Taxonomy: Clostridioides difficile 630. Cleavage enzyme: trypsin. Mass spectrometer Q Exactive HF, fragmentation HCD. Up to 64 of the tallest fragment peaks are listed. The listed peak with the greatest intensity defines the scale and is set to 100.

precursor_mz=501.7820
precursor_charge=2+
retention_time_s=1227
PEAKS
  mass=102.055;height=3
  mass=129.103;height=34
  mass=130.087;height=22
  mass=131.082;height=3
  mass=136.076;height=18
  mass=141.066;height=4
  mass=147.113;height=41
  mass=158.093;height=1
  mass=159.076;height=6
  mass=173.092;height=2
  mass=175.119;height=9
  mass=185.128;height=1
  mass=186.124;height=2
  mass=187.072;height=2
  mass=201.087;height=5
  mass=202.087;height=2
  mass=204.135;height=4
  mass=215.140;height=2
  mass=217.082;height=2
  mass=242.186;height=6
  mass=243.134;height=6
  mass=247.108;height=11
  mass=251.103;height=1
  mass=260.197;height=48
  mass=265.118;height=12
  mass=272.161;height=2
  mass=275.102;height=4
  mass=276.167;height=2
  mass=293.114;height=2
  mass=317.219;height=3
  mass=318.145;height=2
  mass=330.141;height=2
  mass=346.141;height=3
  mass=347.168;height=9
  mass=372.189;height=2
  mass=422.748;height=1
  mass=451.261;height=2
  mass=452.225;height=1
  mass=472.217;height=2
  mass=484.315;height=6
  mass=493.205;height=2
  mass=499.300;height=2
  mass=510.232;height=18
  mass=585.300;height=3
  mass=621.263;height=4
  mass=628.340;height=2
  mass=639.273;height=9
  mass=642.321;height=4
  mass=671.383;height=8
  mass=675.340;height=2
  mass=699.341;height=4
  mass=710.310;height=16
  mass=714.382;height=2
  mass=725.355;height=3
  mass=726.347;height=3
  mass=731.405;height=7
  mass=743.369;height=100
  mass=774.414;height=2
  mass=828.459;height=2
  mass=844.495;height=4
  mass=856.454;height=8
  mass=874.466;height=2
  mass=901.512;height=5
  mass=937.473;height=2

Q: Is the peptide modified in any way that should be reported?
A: No.

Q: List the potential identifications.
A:
#1 TGLAREDIK | confident

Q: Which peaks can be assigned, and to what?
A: 102.055 = imm E, 129.103 = y1-H2O, 130.087 = y1-NH3, 131.082 = a2, 141.066 = b2-H2O, 147.113 = y1, 159.076 = b2, 185.128 = internal-LA, 242.186 = y2-H2O, 260.197 = y2, 272.161 = b3, 372.189 = b7 2+, 422.748 = y7 2+, 451.261 = y8 2+, 472.217 = internal-ARED, 499.300 = b5, 628.340 = b6, 714.382 = y6-NH3, 725.355 = b7-H2O, 726.347 = b7-NH3, 731.405 = y6, 743.369 = b7, 828.459 = a8, 844.495 = y7, 856.454 = b8, 901.512 = y8